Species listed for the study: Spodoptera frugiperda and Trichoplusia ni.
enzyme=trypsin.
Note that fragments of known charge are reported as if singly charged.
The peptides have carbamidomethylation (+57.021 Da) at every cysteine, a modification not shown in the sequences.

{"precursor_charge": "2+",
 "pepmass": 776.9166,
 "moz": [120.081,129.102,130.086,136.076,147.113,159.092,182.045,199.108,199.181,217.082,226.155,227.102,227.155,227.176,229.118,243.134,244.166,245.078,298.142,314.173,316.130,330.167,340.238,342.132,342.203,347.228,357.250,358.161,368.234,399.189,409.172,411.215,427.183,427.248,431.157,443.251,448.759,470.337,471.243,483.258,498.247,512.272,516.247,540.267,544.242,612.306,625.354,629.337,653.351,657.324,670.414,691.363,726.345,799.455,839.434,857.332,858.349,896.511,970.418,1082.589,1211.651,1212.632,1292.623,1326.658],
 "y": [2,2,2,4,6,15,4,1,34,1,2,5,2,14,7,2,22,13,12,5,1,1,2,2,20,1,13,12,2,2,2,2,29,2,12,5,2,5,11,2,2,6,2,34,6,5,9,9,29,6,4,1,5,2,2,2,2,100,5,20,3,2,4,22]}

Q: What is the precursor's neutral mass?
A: Taking the proton mass 1.00728 off the m/z and then multiplying by 2 gives 1551.819 Da.

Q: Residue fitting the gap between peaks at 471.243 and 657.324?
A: That is a gap of 186.081, so it matches tryptophan (W) (residue mass 186.079).

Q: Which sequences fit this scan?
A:
  LLDEWPEAEILPK (99%)

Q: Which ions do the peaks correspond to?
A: y1 +K (147.113), y2 +P (244.166), y3 +L (357.250), y4 +I (470.337), y6 +AE (670.414), y7 +E (799.455), y8 +P (896.511), y8++ (448.759), y9 +W (1082.589), y11 +DE (1326.658), b2 +LL (227.176), b3 +D (342.203), b4 +E (471.243), b5 +W (657.324), y1-H2O (129.102), y1-NH3 (130.086), y2-H2O (226.155), a2 (199.181), a4 (443.251), int PE-CO (199.108), int DE-CO (217.082), int PE (227.102), int LD (229.118), int EI (243.134), int DE (245.078), int PEA (298.142), int AEI (314.173), int EW (316.130), int LDE (358.161), int PEAE (427.183), int DEW (431.157), int PEAEI (540.267), int LDEW (544.242), int PEAEIL (653.351), immonium W (159.092)

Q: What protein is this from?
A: Dedicator of cytokinesis protein 1 isoform X1 (LOC113495489, A0A7E5VP45, Trichoplusia ni), residues 1444 to 1456.

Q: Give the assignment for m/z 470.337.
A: The peak at m/z 470.337 belongs to y4, i.e. the last 4 residues (ILPK), charge 1+.

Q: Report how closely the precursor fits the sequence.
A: From the calculated m/z, 776.9165, an error of +0.1 ppm follows.